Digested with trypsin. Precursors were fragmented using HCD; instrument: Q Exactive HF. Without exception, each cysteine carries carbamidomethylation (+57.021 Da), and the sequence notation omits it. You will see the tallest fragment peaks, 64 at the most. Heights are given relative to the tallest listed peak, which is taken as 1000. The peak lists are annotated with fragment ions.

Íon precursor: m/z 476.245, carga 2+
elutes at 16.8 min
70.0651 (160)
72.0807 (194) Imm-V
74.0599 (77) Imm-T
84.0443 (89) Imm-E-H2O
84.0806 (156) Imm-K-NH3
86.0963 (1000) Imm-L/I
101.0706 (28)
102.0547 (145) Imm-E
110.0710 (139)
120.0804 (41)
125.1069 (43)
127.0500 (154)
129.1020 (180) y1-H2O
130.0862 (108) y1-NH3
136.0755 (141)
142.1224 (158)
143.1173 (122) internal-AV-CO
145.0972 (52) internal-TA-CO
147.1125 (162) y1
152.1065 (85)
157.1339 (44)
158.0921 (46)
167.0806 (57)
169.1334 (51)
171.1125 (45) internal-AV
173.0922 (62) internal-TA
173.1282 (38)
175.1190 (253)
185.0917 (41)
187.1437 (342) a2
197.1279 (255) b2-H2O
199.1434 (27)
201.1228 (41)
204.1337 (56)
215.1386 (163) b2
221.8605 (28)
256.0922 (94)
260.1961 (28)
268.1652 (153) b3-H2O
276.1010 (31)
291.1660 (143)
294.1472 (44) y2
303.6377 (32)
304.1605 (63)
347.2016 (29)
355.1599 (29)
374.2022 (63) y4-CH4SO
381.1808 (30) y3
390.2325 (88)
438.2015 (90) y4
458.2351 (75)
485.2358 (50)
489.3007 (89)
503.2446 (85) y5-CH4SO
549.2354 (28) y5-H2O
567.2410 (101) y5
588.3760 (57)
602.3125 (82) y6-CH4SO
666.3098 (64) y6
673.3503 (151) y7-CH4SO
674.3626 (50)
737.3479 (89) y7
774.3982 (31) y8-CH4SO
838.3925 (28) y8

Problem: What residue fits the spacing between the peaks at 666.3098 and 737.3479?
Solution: The observed gap, 71.0381, agrees with the residue mass of alanine (A), 71.0371.

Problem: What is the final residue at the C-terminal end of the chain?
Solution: It is lysine (K).

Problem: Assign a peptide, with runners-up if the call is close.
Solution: LTAVEGSM[Oxidation]K (confidence 0.99)

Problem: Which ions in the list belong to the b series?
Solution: b2.

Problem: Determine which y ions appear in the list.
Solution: y1, y2, y3, y4, y5, y6, y7 and y8.

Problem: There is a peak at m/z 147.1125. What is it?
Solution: The peak at m/z 147.1125 comes from y1, that is, the last residue (K), charge 1+.